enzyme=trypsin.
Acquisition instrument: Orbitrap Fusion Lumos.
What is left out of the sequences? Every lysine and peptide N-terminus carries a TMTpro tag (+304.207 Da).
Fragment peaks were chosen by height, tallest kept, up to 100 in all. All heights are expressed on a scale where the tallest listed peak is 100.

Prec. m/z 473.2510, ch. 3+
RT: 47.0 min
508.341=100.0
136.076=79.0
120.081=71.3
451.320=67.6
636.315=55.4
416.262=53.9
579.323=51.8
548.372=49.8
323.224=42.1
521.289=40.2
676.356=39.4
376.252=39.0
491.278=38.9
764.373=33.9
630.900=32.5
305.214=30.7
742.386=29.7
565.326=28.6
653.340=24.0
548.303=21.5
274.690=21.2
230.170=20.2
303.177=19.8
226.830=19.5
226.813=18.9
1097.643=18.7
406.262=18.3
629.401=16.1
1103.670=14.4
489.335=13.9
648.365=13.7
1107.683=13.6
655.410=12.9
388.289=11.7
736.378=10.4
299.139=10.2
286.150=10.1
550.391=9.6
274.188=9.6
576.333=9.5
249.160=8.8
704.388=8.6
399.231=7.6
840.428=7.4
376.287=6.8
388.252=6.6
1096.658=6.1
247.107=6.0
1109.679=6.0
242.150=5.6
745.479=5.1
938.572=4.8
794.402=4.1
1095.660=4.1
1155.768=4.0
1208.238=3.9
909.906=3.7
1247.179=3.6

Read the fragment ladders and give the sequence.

The 3+ precursor ion, m/z 473.2510, has neutral mass 1416.731 Da.

y series (read from the C-terminus; start 19.018, water plus a proton):
y2 303.177: +284.159 = a gap, perhaps Q + R
y3 416.262: +113.085 = L/I
y4 579.323: +163.061 = Y
y5 742.386: +163.063 = Y
From the last y ion up to MH+: 675.35 = a gap, not read here

b ladder, read from the N-terminal end, beginning with a proton (1.007):
b1 376.252: +375.245 = A with the terminal +304.21
b2 491.278: +115.026 = D
b3 548.303: +57.025 = G
b4 676.356: +128.053 = Q

Putting the steps together: ADGQYYL<284.159>. This is not a full sequence. Read L as L or I.

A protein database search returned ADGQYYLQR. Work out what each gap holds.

QR accounts for the 284.159 gap (calc. 284.160).
Its calculated mass is 1416.732 Da, and the precursor gives 1416.731.

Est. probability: 99%
Fragment assignments: 136.076 = imm(Y); 286.150 = y2-NH3; 303.177 = y2; 305.214 = cleaved tag; 376.252 = b1; 399.231 = y3-NH3; 416.262 = y3; 491.278 = b2; 548.303 = b3; 579.323 = y4; 648.365 = a4; 676.356 = b4; 742.386 = y5